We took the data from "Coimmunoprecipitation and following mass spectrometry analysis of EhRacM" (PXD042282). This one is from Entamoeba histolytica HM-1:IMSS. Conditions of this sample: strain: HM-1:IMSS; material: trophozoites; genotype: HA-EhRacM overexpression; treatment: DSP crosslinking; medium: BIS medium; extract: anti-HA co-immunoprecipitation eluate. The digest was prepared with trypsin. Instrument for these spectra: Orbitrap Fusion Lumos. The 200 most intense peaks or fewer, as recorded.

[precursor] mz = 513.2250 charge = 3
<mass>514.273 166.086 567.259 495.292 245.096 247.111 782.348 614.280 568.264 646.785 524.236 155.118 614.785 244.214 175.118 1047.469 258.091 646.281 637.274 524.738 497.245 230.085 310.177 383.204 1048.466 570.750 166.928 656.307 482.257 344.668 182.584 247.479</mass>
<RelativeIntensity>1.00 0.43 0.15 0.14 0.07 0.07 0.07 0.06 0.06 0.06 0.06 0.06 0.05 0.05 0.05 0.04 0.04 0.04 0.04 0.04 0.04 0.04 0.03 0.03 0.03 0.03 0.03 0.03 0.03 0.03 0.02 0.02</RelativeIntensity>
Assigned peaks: y2 +YK 310.177, y4 +PC(+57.02) 567.259, y6 +SQ 782.348, y8 +HQ 1047.469, y8²⁺ 524.236, y10²⁺ +PM(+15.99) 646.281, b2 +VM(+15.99) 247.111, y10-CH4SO²⁺ 614.280, y10-H2O²⁺ 637.274, y8²⁺ 13C 524.738, y4 13C 568.264, y10-CH4SO²⁺ 13C 614.785, y10²⁺ 13C 646.785, y8 13C 1048.466
ID: VM(+15.99)PM(+15.99)HQSQPC(+57.02)YK
Assignment confidence: highly likely, 90%
Mods: oxidation on M2, oxidation on M4 and carbamidomethylation on C10; Formula: C64H100N18O20S3; Protein: aspartate--tRNA ligase (EHI_175050, C4LZN0); Taxon: Entamoeba histolytica; Observed mass: 1536.653 Da